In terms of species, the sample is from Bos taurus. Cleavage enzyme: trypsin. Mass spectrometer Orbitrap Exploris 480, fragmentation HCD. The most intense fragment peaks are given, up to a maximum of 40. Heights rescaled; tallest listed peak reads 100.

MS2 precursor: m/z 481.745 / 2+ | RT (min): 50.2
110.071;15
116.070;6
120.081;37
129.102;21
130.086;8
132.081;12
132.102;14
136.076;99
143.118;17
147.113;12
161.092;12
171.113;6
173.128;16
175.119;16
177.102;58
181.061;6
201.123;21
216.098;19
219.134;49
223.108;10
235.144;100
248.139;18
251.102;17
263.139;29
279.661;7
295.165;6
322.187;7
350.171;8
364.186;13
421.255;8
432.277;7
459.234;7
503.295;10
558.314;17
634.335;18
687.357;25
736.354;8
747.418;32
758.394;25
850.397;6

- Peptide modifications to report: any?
  Yes. On the peptide: carbamidomethylation on the N-terminus.

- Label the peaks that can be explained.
  * 175.119 = y1 +R
* 322.187 = y2 +F
* 421.255 = y3 +V
* 558.314 = y4 +H
* 279.661 = y4^2+
* 687.357 = y5 +E
* 758.394 = y6 +A
* 177.102 = a1
* 248.139 = a2
* 110.071 = imm(H)
* 120.081 = imm(F)

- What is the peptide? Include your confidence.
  {"[+57.0215]-FAEHVFR": 0.85, "something unlisted": 0.15}